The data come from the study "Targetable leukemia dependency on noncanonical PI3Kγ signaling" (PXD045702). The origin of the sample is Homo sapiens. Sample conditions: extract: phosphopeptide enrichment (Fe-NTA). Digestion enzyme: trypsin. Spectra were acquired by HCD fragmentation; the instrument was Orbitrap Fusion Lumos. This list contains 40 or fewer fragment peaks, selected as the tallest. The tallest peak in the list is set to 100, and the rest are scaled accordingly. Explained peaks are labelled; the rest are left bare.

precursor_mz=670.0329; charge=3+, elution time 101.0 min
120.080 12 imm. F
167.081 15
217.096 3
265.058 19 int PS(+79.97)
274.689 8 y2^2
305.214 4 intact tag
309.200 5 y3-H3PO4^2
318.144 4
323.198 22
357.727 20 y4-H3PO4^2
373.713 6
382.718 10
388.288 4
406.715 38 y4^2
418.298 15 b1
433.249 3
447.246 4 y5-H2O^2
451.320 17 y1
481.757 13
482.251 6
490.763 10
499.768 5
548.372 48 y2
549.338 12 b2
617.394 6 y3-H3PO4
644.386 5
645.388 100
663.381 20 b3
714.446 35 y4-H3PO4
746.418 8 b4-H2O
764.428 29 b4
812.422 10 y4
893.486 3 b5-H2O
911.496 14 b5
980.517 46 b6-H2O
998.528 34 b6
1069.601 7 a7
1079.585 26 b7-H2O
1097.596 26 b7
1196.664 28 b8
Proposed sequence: (+304.21)-IMNTFSVVPS(+79.97)PK(+304.21) - very strong
Modifications: a TMTpro tag on the N-terminus, phosphorylation on S10 and a TMTpro tag on K12 | Chemical formula: C76[13C]14H149N16[15N]4O26PS | Calculated mass: 2007.0761 Da | Error: +0.4 ppm | Intensity explained: 71% | Cleavages seen: 10 of 11 | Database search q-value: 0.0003 | Measured neutral mass: 2007.077 Da | Order taken from the database: P9-S10